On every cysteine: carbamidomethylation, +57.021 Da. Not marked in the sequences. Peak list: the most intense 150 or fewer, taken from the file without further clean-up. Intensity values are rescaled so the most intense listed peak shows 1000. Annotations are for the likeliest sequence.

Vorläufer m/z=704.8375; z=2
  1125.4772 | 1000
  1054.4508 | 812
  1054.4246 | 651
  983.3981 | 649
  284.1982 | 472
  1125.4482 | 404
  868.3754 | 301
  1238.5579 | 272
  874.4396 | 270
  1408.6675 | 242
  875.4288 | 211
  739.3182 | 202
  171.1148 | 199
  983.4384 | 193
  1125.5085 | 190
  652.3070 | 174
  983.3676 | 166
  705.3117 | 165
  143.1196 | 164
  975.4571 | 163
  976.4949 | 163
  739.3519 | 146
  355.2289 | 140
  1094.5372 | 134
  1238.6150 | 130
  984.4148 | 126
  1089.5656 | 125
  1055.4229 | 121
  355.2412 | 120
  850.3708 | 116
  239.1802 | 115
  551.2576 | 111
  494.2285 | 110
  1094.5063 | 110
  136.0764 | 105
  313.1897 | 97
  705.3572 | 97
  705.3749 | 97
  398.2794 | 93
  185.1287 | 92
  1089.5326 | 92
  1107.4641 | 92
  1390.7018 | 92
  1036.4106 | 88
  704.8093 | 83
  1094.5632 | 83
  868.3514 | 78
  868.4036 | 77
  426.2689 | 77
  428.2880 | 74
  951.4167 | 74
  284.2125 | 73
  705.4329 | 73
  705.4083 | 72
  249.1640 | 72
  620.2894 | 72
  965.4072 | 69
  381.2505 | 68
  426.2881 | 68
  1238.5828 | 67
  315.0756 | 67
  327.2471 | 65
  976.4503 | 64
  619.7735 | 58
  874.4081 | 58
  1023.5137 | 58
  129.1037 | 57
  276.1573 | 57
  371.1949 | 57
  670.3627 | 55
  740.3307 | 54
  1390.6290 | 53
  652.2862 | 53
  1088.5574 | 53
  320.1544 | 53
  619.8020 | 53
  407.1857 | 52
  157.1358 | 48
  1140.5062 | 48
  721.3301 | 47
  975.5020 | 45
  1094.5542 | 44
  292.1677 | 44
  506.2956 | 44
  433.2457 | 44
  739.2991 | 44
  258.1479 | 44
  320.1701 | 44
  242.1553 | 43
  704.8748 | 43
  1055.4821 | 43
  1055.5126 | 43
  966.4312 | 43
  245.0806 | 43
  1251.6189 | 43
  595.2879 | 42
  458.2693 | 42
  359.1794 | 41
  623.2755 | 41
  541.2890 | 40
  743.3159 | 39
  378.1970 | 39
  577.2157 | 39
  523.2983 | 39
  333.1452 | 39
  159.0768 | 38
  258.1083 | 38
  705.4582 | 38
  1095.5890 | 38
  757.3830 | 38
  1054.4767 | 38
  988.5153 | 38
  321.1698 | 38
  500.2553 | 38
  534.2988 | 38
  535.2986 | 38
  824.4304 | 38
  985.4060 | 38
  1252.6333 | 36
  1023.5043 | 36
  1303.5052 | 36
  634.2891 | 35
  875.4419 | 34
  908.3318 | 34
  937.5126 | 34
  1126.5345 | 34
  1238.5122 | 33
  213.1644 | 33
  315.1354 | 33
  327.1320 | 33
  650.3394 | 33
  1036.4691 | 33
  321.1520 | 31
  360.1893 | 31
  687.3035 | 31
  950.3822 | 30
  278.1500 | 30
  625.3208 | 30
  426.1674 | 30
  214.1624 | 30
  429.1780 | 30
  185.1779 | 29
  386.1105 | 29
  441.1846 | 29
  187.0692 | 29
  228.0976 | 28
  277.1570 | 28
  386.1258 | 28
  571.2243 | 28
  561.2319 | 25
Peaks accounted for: 129.1037 y1-H2O, 143.1196 a2, 159.0768 internal TG, 171.1148 b2, 185.1287 internal LA, 258.1083 internal AAD, 258.1479 y2-H2O, 276.1573 y2, 284.1982 b3, 355.2289 b4, 371.1949 internal LAAD, 398.2794 a5, 426.2689 b5, 494.2285 y4, 523.2983 b6-H2O, 541.2890 b6, 551.2576 y5, 619.7735 y12²⁺, 634.2891 y6-H2O, 652.3070 y6, 721.3301 y7-H2O, 739.3182 y7, 739.3519 b8-H2O, 757.3830 b8, 850.3708 y8-H2O, 868.3754 y8, 965.4072 y9-H2O, 983.3981 y9, 1036.4106 y10-H2O, 1054.4246 y10, 1055.4229 y10+i, 1107.4641 y11-H2O, 1125.4772 y11, 1238.5579 y12, 1408.6675 precursor
Top hit: GILAADESTGSMEK (0.99)
Mods: none | Formula: C57H97N15O24S | Precursor error: +3.8 ppm | Source protein: Fructose-bisphosphate aldolase (A0A0K0DWR6) | Location: 29-42 | Organism: Strongyloides stercoralis | Observed mass: 1407.660 Da | Stretches of unproven order: G1-I2, S11-M12, E13-K14

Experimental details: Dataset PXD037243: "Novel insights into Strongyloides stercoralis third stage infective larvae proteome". The analysed material came from Strongyloides stercoralis. The study characterises the proteome of Strongyloides stercoralis infective third-stage larvae (iL3) cultured from the stool of an infected person. Identified proteins were annotated by GO and InterPro terms and screened for low homology and predicted B-cell epitopes to propose serodiagnostic candidates. There is no comparison between conditions. Experimental condition: material: infective third-stage larvae (iL3); time: 3 days agar plate culture; extract: RapiGest SF in TEAB lysate, tryptic digest. Proteins were digested with trypsin. Recorded on TripleTOF 5600.